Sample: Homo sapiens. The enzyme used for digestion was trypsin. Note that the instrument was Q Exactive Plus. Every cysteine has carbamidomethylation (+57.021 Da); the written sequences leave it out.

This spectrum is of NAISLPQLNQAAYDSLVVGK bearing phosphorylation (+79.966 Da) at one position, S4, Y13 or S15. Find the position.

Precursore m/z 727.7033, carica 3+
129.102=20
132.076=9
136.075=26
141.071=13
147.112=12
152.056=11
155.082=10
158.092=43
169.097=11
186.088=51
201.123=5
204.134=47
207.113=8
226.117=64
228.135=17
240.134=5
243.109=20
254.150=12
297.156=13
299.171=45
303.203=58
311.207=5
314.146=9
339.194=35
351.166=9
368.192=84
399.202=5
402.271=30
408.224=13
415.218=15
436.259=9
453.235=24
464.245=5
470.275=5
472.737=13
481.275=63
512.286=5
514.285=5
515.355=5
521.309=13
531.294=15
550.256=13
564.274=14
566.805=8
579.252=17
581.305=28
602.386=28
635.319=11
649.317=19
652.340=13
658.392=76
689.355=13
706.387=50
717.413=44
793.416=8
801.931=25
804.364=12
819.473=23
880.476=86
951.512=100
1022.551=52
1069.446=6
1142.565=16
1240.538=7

Modified at S4: NAIS(ph)LPQLNQAAYDSLVVGK. Evidence: y15^2 at 801.931, y8 at 880.476 and y10 at 1022.551. Fits S4. Does not fit Y13. Localization to S4 is in line with y7 at 717.413, y8 at 880.476 and y10 at 1022.551; localization to S15 is not.

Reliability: 0.99
Ion assignments:
- y1, 147.11
- y2, 204.13
- y3, 303.20
- y4, 402.27
- y5, 515.36
- y6, 602.39
- y7, 717.41
- y8, 880.48
- y9, 951.51
- y10, 1022.55
- y15^2, 801.93
- b2, 186.09
- b3, 299.17
- b5, 579.25
- b7, 804.36
- y1-H2O, 129.10
- y11-H2O^2, 566.81
- y15-NH3^2, 793.42
- b4-H3PO4, 368.19
- b5-H3PO4, 481.28
- b7-H3PO4, 706.39
- b8-H3PO4, 819.47
- a2, 158.09
- SL internal, 201.12
- PQ internal, 226.12
- LN internal, 228.14
- NQ internal, 243.11
- NQA internal, 314.15
- DSLV internal, 415.22
- PQLNQ internal, 581.31
- PQLNQA internal, 652.34
- imm(Y), 136.08